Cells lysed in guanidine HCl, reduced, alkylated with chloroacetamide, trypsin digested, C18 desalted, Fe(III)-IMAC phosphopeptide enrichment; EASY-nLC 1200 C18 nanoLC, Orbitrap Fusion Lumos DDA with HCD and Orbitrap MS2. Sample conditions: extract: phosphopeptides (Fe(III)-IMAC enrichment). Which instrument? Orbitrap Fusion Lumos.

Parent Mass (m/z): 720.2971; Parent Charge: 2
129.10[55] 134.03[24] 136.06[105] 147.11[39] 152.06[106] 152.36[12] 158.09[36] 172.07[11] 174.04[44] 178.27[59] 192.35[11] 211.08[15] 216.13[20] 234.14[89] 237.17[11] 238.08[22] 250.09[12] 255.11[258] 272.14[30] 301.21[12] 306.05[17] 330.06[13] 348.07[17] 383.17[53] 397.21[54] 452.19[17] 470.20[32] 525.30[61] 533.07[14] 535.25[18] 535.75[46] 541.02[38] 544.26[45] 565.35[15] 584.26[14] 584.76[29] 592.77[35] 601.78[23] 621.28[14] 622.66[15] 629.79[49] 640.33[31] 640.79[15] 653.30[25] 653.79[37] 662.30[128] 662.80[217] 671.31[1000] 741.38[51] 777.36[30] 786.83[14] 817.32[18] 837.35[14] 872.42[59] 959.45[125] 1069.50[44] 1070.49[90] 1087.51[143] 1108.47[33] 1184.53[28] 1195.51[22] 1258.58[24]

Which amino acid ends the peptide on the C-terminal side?
That is lysine (K).

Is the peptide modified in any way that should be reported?
Yes, specifically phosphorylation on T1.

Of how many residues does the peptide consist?
A total of 12 residues.

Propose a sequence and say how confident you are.
T[Phospho]GNQSMTDKYSK (firm, 99%)

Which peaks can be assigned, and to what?
671.31 parent-H3PO4^2; 255.11 b3-H3PO4; 1087.51 y9; 959.45 y8; 1070.49 y9-NH3; 234.14 y2; 525.30 y4; 872.42 y7; 129.10 y1-H2O; 397.21 y3; 383.17 b4-H3PO4; 741.38 y6; 629.79 y11^2; 535.75 y9-NH3^2; 544.26 y9^2; 1069.50 y9-H2O; 147.11 y1; 592.77 y10-NH3^2; 1108.47 b10-H3PO4; 470.20 b5-H3PO4; 640.33 y5; 1184.53 y10-NH3; 1258.58 y11; 1195.51 b11-H3PO4; 216.13 y2-H2O; 535.25 y9-H2O^2; 817.32 b8-H3PO4; 172.07 internal GN

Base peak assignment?
For m/z 671.31, the assignment is parent-H3PO4^2: the whole peptide after loss of phosphoric acid.